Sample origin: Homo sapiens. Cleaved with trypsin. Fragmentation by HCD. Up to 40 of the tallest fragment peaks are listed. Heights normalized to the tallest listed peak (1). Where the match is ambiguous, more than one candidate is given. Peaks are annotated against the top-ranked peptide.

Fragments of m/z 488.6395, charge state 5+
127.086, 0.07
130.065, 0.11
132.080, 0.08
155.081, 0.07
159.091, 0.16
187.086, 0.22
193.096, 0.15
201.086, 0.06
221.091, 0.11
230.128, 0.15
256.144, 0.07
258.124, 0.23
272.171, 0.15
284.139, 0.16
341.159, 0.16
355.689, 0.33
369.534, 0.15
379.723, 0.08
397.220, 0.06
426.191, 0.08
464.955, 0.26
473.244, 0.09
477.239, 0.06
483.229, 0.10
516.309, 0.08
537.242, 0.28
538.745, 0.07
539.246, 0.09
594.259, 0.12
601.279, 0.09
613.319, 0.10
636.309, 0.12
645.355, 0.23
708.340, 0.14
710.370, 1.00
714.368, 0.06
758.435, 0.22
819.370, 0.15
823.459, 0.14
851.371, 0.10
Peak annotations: y2 +PR 272.171, y5 +GFH 613.319, y6 +P 710.370, y6 2+ 355.689, y7 +L 823.459, y9 3+ +PW 369.534, b2 +AW 258.124, b9 851.371, b9 2+ 426.191, b11 2+ +PQ 538.745, a2 230.128, internal-GP-CO 127.086, internal-GP 155.081, internal-AE 201.086, internal-PW-CO 256.144, internal-PW 284.139, internal-GPW 341.159, internal-PWL 397.220, immonium W 159.091
Ranked matches:
- AWAAEHGAGPQAEGPWLPGFHPR | 90%
Mods: none
Elemental formula: C113H155N33O29
Bonds covered: 8 of 22
Protein: Probable tRNA (uracil-O(2)-)-methyltransferase (TRMT44, Q8IYL2)
Observed mass: 2438.161 Da
Order not fixed by the main ion series: A1-W2, A3-G9, P10-Q11, A12-G14, P15-W16, G19-H21, P22-R23